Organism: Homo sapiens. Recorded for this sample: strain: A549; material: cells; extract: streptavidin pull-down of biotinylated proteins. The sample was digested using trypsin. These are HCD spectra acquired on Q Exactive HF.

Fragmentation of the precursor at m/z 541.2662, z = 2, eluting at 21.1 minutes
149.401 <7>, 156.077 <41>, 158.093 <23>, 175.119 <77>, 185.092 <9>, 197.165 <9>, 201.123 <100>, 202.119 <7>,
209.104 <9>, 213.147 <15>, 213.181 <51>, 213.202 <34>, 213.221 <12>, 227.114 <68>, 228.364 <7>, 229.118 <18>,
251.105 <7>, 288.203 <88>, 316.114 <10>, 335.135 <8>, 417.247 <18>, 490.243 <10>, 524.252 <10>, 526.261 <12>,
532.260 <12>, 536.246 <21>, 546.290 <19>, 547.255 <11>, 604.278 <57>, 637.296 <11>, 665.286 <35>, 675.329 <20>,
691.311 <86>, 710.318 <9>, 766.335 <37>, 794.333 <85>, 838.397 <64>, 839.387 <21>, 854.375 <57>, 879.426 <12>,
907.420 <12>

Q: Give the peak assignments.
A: 175.119 is y1, 288.203 is y2, 417.247 is y3, 546.290 is y4, 675.329 is y5, 838.397 is y6, 536.246 is b4, 665.286 is b5, 794.333 is b6, 907.420 is b7, 158.093 is y1-NH3, 227.114 is b2-NH3, 637.296 is a5, 766.335 is a6, 879.426 is a7, 532.260 is parent-H2O²⁺

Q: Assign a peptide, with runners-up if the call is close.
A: SRYEEELR 99%

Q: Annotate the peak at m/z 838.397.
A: The ion observed at m/z 838.397 is y6. It represents the last 6 residues (YEEELR), charge 1+.

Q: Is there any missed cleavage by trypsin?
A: Yes, 1: after R2.